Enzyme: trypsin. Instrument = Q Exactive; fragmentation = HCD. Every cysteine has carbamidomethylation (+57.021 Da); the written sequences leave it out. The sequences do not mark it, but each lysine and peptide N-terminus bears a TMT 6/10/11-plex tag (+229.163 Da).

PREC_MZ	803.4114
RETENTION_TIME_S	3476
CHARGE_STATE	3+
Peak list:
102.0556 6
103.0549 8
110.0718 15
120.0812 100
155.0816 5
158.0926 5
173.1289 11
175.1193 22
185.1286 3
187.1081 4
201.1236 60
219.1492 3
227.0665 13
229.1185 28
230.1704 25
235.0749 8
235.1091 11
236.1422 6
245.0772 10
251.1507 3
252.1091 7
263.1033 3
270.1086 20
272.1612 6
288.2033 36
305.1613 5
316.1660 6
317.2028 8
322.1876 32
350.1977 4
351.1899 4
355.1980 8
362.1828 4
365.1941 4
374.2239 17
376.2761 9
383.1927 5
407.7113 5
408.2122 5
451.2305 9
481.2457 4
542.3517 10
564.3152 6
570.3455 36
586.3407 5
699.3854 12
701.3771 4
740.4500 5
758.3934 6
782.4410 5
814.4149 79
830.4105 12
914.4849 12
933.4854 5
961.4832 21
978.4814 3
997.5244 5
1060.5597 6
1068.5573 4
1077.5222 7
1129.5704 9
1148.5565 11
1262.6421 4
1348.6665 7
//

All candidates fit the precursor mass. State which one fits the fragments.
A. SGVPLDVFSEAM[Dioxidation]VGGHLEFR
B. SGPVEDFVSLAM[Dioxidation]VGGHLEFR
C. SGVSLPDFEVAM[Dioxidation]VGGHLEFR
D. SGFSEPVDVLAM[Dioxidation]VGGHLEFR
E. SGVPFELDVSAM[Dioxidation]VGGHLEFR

B, which is SGPVEDFVSLAM[Dioxidation]VGGHLEFR. A count of matched b and y ions gives 14 for A, 19 for B, 13 for C, 14 for D and 14 for E.

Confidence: 0.90
Interpreted peaks:
* 120.0812 = Imm-F
* 814.4149 = b6
* 201.1236 = internal-SL
* 570.3455 = b4
* 322.1876 = y2
* 229.1185 = internal-VE
* 230.1704 = tag ion
* 175.1193 = y1
* 961.4832 = b7
* 374.2239 = b2
* 110.0718 = Imm-H
* 227.0665 = internal-ED-18
* 699.3854 = b5
* 914.4849 = y8
* 235.1091 = internal-DF-28
* 173.1289 = internal-SL-28
* 1148.5565 = y10
* 245.0772 = internal-ED
* 542.3517 = a4
* 1129.5704 = b9-18
* 451.2305 = y3
* 235.0749 = internal-AM[Dioxidation]
* 317.2028 = b1
* 1077.5222 = y9
* 252.1091 = internal-GGH
* 1348.6665 = y12
* 564.3152 = y4
* 758.3934 = y6
* 102.0556 = Imm-E
* 272.1612 = internal-SLA
* 1060.5597 = b8
* 305.1613 = y2-17
* 155.0816 = internal-GP
* 933.4854 = a7
* 408.2122 = y7^2+
* 383.1927 = internal-GPVE
* 158.0926 = y1-17
* 365.1941 = internal-GGHL
* 701.3771 = y5
* 351.1899 = y5^2+
* 187.1081 = internal-VS
* 251.1507 = internal-HL
* 263.1033 = internal-DF
* 185.1286 = internal-LA